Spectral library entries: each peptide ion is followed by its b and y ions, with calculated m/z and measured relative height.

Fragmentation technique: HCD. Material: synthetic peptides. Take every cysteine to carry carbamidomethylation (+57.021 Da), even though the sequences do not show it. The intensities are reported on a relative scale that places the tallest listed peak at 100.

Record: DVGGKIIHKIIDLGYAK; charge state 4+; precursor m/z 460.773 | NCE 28
147.113 : 2 y1
215.103 : 7 b2
218.150 : 2 y2
381.213 : 2 y3
430.591 : 2 b12^3
438.235 : 10 y4
504.648 : 1 y13^3
510.808 : 3 y9^2
523.656 : 3 y14^3
531.327 : 1 b10^2
542.663 : 100 y15^3
551.319 : 4 y5
575.686 : 2 y16^3
579.338 : 6 y10^2
587.869 : 2 b11^2
635.880 : 3 y11^2
645.382 : 4 b12^2
666.346 : 4 y6
692.422 : 3 y12^2
779.430 : 4 y7
892.514 : 3 y8

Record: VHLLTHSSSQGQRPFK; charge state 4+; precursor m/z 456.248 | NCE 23
147.113 : 6 y1
237.135 : 50 b2
350.219 : 11 b3
351.208 : 17 b6^2
420.214 : 11 y11^3
453.897 : 11 y12^3
491.592 : 17 y13^3
517.773 : 17 y9^2
529.286 : 100 y14^3
559.294 : 11 b15^3
561.289 : 44 y10^2
574.973 : 22 y15^3
629.818 : 11 y11^2
680.342 : 17 y12^2

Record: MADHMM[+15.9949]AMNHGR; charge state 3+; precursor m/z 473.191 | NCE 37
175.119 : 47 y1
185.103 : 29 y3^2
203.085 : 18 b2
232.140 : 78 y2
242.125 : 13 y4^2
293.609 : 6 b5^2
307.645 : 8 y5^2
318.112 : 6 b3
343.164 : 7 y6^2
367.127 : 9 b6^2
369.199 : 68 y3
455.171 : 41 b4
482.202 : 7 y8^2
483.242 : 100 y4
550.731 : 15 y9^2
586.211 : 22 b5
608.244 : 5 y10^2
614.283 : 48 y5
643.763 : 4 y11^2
685.320 : 59 y6
733.247 : 18 b6
804.284 : 13 b7
832.355 : 15 y7
963.396 : 11 y8

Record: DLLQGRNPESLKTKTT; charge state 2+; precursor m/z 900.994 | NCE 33
221.113 : 7 y2
229.118 : 49 b2
342.202 : 20 b3
349.208 : 51 y3
450.256 : 38 y4
470.261 : 3 b4
512.265 : 5 b9^2
527.282 : 2 b5
555.781 : 8 b10^2
578.351 : 26 y5
666.367 : 3 y12^2
676.370 : 7 b12^2
683.383 : 21 b6
691.435 : 5 y6
726.894 : 100 b13^2
730.397 : 7 y13^2
778.467 : 8 y7
786.939 : 8 y14^2
790.941 : 100 b14^2
797.426 : 38 b7
841.465 : 71 b15^2
843.481 : 26 y15^2
894.479 : 2 b8
1004.562 : 8 y9
1023.522 : 43 b9
1110.554 : 36 b10
1118.605 : 3 y10
1223.638 : 69 b11
1331.728 : 5 y12
1351.733 : 64 b12
1452.781 : 8 b13

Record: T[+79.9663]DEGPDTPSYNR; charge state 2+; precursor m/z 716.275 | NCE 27
175.119 : 4 y1
289.162 : 6 y2
297.048 : 2 b2
426.091 : 5 b3
452.225 : 3 y3
475.222 : 17 y8^2
503.733 : 30 y9^2
539.257 : 5 y4
636.310 : 100 y5
737.358 : 32 y6
796.240 : 2 b7
852.385 : 6 y7
949.437 : 38 y8
1006.459 : 98 y9
1135.501 : 4 y10
1250.528 : 8 y11

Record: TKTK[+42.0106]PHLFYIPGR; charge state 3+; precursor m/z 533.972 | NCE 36
165.100 : 2 y3^2
175.119 : 12 y1
230.150 : 17 b2
232.140 : 2 y2
329.193 : 49 y3
331.198 : 2 b3
368.211 : 17 b6^2
424.753 : 8 b7^2
442.277 : 22 y4
498.287 : 2 b8^2
501.303 : 5 b4
501.780 : 23 y8^2
550.306 : 46 y9^2
605.341 : 51 y5
635.359 : 10 y10^2
685.883 : 13 y11^2
735.415 : 17 b6
749.930 : 5 y12^2
752.409 : 100 y6
865.493 : 58 y7
1002.552 : 15 y8
1099.605 : 63 y9

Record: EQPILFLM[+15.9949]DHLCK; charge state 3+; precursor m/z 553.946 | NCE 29
147.113 : 6 y1
258.108 : 24 b2
307.143 : 16 y2
410.178 : 4 y6^2
420.228 : 5 y3
466.720 : 15 y7^2
468.245 : 65 b4
540.254 : 36 y8^2
557.286 : 11 y4
596.796 : 65 y9^2
653.338 : 16 y10^2
672.313 : 7 y5
701.865 : 100 y11^2
819.349 : 14 y6
932.433 : 21 y7
1079.501 : 27 y8
1192.585 : 27 y9
1305.669 : 3 y10